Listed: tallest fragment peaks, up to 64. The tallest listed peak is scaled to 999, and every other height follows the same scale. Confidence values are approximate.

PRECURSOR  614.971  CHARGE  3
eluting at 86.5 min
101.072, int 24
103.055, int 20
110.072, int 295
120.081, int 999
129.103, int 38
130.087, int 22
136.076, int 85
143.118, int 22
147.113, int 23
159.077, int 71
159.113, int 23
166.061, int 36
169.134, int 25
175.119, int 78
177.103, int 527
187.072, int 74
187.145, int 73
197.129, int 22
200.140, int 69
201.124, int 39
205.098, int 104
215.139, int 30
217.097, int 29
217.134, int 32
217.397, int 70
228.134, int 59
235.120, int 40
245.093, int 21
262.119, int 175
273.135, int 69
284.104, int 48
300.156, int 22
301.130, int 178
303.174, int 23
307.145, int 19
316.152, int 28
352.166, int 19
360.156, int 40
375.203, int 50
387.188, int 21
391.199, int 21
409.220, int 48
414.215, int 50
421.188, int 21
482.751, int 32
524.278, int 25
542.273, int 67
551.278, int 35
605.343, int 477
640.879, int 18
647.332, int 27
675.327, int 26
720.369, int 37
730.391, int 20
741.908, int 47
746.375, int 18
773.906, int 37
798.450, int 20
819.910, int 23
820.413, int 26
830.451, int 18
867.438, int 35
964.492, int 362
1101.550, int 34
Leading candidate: GFFNIYHPFDPVAYR (very high)
Calculated monoisotopic mass: 1841.8889 Da
Intensity explained: 80%
Cleavages seen: 9 of 14
Species: Homo sapiens
Matched peaks: imm F (120.081); a2 (177.103); y5 (605.343); y8 (964.492); imm H (110.072); YH internal (301.130); FN internal (262.119); b2 (205.098); imm Y (136.076); y1 (175.119); YH-CO internal (273.135); NI-CO internal (200.140); y9-H2O 2+ (542.273); NI internal (228.134); IYH internal (414.215); FNI internal (375.203); y3 (409.220); HP internal (235.120); PFD internal (360.156); y6 (720.369); y9 2+ (551.278); y7 (867.438); y9 (1101.550); y8 2+ (482.751); y13 2+ isotope (820.413); PV-CO internal (169.134); y5 2+ (303.174); y13 2+ (819.910); PV internal (197.129); NIY internal (391.199); b3 (352.166); y12 2+ (746.375)

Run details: Organism: Homo sapiens. Conditions of this sample: strain: U2OS; material: cells; treatment: MG132 (proteasome inhibitor); dose: 10 µM; time: 4 h; medium: DMEM with 10% fetal bovine serum; extract: diGly (K-ε-GG) antibody enrichment; fraction: pool P2. The protease used was trypsin. Instrument: Q Exactive (fragmentation by HCD).